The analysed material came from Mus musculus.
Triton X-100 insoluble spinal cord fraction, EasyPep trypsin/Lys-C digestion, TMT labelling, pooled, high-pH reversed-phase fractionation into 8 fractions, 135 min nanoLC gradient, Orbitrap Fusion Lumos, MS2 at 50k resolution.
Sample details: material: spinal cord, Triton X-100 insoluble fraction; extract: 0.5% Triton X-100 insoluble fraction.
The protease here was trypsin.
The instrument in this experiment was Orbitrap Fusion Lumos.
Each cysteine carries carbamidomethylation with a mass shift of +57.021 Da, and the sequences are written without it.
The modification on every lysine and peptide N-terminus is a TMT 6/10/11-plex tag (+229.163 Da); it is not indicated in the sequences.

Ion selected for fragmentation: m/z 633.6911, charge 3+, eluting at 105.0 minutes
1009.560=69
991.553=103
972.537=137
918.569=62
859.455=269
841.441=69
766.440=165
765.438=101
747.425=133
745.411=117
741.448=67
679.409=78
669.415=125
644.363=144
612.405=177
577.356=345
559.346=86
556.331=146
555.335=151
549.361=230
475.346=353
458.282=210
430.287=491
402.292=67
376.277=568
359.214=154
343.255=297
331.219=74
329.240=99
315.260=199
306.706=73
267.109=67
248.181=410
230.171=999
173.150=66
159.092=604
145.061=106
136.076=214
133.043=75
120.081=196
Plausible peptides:
* EVWTNLWEHVK [0.99]
Precursor error: +3.1 ppm
Matched intensity: 56%
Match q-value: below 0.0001
Protein: E3 ubiquitin-protein ligase RNF213 (Rnf213, E9Q555)
Residues: 557-567
Species: Mus musculus
Observed mass: 1898.051 Da
Residues whose order the peaks leave open: none
Peaks accounted for: y1 at 376.28, y2 at 475.35, y3 at 612.41, y3 2+ at 306.71, y4 at 741.45, b1 at 359.21, b2 at 458.28, b3 at 644.36, b4 at 745.41, b5 at 859.46, b6 at 972.54, b5-H2O at 841.44, a1 at 331.22, a2 at 430.29, internal EH at 267.11, immonium W at 159.09, tag ion at 230.17